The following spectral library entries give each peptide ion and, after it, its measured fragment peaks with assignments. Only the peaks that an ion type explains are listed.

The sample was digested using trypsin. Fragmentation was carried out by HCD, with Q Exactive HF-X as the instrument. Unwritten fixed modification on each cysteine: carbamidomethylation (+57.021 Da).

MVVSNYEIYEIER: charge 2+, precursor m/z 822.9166
102.057 : 6 (E immonium)
104.055 : 11 (M immonium)
136.078 : 14 (Y immonium)
175.121 : 21 (y1)
187.111 : 9 (internal VS)
203.124 : 100 (a2)
231.120 : 100 (b2)
301.156 : 5 (internal VSN)
304.167 : 8 (y2)
330.189 : 17 (b3)
417.248 : 7 (y3)
546.295 : 11 (y4)
709.361 : 31 (y5)
951.491 : 43 (y7)
1114.557 : 30 (y8)
1228.600 : 22 (y9)
1298.617 : 4 (y10-NH3)
1315.636 : 63 (y10)
1397.684 : 5 (y11-NH3)
1414.699 : 42 (y11)
Confidence in the match: 99%